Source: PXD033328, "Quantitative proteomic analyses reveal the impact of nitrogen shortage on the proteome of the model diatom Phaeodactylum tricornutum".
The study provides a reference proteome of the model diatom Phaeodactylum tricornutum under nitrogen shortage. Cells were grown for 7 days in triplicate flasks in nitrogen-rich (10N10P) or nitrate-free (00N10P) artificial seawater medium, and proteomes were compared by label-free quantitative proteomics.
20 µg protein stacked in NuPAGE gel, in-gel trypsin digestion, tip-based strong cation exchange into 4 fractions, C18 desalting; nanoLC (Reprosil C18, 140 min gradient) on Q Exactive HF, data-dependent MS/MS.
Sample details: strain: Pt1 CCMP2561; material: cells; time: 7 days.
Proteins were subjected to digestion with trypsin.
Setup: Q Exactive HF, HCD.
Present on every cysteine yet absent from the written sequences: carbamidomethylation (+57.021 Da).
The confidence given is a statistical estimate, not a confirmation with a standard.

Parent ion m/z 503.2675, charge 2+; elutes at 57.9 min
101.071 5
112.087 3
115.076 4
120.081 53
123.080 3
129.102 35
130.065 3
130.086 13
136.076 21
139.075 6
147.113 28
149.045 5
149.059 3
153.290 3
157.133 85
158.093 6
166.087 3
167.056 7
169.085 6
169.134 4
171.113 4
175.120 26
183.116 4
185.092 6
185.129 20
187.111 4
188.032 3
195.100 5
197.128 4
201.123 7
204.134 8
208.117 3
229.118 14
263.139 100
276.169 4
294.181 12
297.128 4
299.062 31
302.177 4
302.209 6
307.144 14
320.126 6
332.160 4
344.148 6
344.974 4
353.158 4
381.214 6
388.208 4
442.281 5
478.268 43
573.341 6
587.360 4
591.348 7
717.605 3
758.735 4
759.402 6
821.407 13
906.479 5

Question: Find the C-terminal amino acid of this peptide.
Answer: Lysine (K).

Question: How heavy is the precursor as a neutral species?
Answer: The expression (m/z − 1.00728) × 2 evaluates to 1004.520 Da.

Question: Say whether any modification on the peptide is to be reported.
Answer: No modifications to list.

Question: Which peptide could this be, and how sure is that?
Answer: ALDDLPSFK - 99%

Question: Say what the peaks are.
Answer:
120.081,imm. F
129.102,y1-H2O
130.086,y1-NH3
147.113,y1
157.133,a2
185.092,internal-PS
185.129,b2
201.123,internal-LD-CO
229.118,internal-LD
276.169,y2-H2O
294.181,y2
332.160,internal-PSF
344.148,internal-LDD
381.214,y3
478.268,y4
573.341,y5-H2O
591.348,y5
821.407,y7

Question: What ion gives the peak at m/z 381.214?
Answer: m/z: 381.214 | Ion: y3 | Description: the last 3 residues (SFK), charge 1+

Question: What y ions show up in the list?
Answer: y1, y2, y3, y4, y5 and y7.

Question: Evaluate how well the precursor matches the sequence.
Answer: Against the calculated m/z of 503.2662, the error is +2.6 ppm.

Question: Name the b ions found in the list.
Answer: b2.